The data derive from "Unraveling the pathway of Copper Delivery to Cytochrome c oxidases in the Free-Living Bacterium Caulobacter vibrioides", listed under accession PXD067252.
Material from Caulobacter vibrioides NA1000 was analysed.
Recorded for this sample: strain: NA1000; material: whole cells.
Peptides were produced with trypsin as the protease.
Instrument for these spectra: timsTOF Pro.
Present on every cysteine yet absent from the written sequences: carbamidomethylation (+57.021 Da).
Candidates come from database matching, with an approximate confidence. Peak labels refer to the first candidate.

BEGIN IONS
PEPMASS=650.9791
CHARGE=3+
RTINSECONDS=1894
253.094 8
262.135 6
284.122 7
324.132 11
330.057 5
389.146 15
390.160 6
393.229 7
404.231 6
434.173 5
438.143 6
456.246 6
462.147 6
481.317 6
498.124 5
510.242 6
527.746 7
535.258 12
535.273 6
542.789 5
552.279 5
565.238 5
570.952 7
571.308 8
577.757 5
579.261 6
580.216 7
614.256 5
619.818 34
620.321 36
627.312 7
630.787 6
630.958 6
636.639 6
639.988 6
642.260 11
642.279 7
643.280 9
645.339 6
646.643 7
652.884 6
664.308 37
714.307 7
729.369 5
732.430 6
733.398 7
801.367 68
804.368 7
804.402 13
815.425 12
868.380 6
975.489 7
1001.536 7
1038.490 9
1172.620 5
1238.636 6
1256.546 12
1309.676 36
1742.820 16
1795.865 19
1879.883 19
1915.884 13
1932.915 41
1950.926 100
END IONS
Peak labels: y4 404.231, y5 +M 535.273, y6 +E 664.308, y7 +H 801.367, y10^2+ +LGI 542.789, y12 +PG 1238.636, y12^2+ 619.818, y13 +A 1309.676, y17 1742.820, y18 +H 1879.883, b3 +AHD 324.132, b6 +NGF 642.260, b11-18^2+ 510.242, precursor 1950.926, y12^2+ 13C 620.321
Best candidate: AHDNGFAPGLGIHEMGTAR (very high, 99%)
Calculated monoisotopic mass: 1949.9166 Da; Mass error: -0.6 ppm; Matched intensity: 50%; Cleavages seen: 10 of 18; Precursor neutral mass: 1949.915 Da; Residues whose order the peaks leave open: N4-F6, P8-G9, L10-I12, G16-R19